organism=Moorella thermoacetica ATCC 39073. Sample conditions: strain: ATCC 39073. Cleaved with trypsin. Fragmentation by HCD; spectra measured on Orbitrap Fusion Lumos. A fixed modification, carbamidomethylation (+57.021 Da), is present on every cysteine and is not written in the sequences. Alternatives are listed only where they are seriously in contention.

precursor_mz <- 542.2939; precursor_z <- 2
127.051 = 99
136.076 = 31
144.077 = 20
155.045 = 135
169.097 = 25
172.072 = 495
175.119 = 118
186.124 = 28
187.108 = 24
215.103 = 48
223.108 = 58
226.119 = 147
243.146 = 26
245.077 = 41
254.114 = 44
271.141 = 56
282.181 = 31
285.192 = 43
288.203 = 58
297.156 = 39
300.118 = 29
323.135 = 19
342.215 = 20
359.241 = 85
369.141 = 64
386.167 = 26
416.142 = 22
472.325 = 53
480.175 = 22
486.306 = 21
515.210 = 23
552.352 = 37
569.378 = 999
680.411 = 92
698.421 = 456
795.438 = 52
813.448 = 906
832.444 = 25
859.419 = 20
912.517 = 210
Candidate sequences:
1. GNVDEPLAIR | very strong
PTMs: none
Molecular formula: C46H78N14O16
Calculated monoisotopic mass: 1082.5720 Da
Share of listed intensity explained: 88%
Cleavages seen: 8 of 9
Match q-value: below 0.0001
Peaks accounted for: 144.077 a2; 155.045 b2-NH3; 172.072 b2; 175.119 y1; 187.108 int VD-CO; 215.103 int VD; 243.146 a3; 245.077 int DE; 254.114 b3-NH3; 271.141 b3; 282.181 int PLA; 285.192 y5++; 288.203 y2; 342.215 y3-NH3; 359.241 y3; 369.141 b4-NH3; 386.167 b4; 472.325 y4; 515.210 b5; 552.352 y5-NH3; 569.378 y5; 680.411 y6-H2O; 698.421 y6; 795.438 y7-H2O; 813.448 y7; 912.517 y8